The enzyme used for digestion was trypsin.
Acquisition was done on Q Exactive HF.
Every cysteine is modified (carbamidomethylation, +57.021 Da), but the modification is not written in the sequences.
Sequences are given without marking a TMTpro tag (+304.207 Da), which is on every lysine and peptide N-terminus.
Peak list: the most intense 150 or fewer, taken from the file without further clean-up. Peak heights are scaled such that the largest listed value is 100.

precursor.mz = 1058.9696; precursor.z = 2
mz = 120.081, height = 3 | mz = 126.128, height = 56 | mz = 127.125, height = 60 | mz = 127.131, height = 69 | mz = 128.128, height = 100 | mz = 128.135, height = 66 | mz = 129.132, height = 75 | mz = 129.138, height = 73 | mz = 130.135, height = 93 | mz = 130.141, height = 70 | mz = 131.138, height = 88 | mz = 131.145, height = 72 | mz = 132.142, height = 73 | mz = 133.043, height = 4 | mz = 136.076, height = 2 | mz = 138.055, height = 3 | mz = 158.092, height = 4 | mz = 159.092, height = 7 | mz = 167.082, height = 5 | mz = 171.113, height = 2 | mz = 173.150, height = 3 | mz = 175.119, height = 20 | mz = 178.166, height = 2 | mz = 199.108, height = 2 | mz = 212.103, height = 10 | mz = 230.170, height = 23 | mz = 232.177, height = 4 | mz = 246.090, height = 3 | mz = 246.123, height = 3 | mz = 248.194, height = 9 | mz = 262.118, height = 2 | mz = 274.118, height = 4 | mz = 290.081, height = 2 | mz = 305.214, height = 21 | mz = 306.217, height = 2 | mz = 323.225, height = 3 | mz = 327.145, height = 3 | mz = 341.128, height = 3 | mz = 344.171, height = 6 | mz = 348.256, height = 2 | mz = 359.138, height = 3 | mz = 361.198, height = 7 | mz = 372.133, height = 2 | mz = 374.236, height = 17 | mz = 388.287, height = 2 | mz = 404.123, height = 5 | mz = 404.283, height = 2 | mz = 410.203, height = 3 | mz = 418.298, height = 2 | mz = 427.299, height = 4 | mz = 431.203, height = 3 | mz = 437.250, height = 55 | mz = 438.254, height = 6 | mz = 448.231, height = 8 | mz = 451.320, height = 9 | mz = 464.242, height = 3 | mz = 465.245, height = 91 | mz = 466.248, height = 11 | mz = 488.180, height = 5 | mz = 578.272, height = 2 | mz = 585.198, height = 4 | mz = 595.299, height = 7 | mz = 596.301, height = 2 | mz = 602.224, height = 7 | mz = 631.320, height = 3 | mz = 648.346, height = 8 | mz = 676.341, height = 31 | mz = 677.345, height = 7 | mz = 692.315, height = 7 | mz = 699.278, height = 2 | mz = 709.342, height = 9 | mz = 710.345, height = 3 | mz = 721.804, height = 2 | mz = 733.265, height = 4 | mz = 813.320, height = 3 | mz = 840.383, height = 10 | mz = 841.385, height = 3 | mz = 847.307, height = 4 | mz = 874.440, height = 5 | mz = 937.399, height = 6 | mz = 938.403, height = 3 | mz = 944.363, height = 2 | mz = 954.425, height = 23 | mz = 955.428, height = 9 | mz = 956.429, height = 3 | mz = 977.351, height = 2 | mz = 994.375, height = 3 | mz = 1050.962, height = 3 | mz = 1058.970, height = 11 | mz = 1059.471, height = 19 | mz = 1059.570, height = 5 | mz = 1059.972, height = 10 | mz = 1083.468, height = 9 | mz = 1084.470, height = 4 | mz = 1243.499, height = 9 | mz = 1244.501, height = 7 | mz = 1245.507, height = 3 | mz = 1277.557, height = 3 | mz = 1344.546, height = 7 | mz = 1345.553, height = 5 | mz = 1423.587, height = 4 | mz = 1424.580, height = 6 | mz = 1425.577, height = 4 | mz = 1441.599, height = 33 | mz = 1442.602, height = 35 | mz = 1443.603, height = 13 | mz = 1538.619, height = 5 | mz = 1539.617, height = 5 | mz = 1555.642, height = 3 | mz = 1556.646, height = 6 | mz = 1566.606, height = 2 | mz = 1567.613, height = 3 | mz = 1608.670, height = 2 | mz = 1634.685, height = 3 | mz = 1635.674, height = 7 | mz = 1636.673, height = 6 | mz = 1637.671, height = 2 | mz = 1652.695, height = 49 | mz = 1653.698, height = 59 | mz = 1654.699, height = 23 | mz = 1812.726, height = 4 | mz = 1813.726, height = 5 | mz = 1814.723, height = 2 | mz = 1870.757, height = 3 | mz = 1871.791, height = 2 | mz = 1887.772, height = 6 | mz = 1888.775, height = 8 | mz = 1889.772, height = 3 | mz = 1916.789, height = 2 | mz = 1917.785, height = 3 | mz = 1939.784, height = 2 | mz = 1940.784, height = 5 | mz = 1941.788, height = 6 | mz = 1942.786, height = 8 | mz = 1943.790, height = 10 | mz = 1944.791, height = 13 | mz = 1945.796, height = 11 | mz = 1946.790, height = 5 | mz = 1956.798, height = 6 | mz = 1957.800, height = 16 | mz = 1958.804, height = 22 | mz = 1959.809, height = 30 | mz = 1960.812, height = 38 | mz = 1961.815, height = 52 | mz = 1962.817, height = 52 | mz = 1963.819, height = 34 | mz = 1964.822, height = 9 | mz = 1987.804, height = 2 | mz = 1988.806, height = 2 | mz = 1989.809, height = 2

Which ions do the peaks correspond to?
tag reporter 128.128; tag reporter 130.135; b1 465.245; tag reporter 131.138; tag reporter 129.132; tag reporter 129.138; tag reporter 132.142; tag reporter 131.145; tag reporter 130.141; tag reporter 127.131; tag reporter 128.135; tag reporter 127.125; y13 M+1 1653.698; tag reporter 126.128; a1 437.250; y13 1652.695; y11 M+1 1442.602; y11 1441.599; b3 676.341; y7 954.425; y13 M+2 1654.699; tag ion 305.214; y1 175.119; precursor++ M+1 1059.471; y11 M+2 1443.603; precursor++ 1058.970; b1 M+1 466.248; precursor++ M+2 1059.972; PN internal 212.103; y6 840.383; y7 M+1 955.428; y9 1243.499; y5 709.342; y8 1083.468; a3 648.346; y3 448.231; immonium W 159.092; y2 361.198; y9 M+1 1244.501; y4 595.299; PTCEN internal 602.224; y5-NH3 692.315; y13-NH3 1635.674; b3 M+1 677.345; y10 1344.546; y13-NH3 M+1 1636.673; a1 M+1 438.254; y2-NH3 344.171; y11-NH3 1424.580; y7-NH3 937.399; y12-NH3 M+1 1539.617; y12-NH3 1538.619; PTCE internal 488.180; CEN internal 404.123; y10 M+1 1345.553; b5 874.440; y8 M+1 1084.470; SW internal 274.118; y1-NH3 158.092; immonium C(cam) 133.043; y11-NH3 M+1 1425.577; y11-H2O 1423.587; PTCENM internal 733.265; PTC-H2O internal 341.128; y7-NH3 M+1 938.403; y5 M+1 710.345; y6 M+1 841.385; immonium F 120.081; y12 1555.642; y3-NH3 431.203; NM internal 246.090; SW-CO internal 246.123; y7 M+2 956.429; PNPT internal 410.203; y13-H2O 1634.685; PTC internal 359.138; y9 M+2 1245.507; b8 1277.557; NF internal 262.118; y13-NH3 M+2 1637.671; CE internal 290.081; PNPTCE internal 699.278; PT internal 199.108; PT-CO internal 171.113; tag ion M+1 306.217; y4 M+1 596.301; y4-NH3 578.272

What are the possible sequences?
CPNPTCENMNFSWR, probability 0.99

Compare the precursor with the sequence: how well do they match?
The calculated m/z comes out at 1058.9697, for an error of -0.1 ppm.

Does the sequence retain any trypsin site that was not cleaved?
Zero.

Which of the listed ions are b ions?
b1, b3, b5 and b8.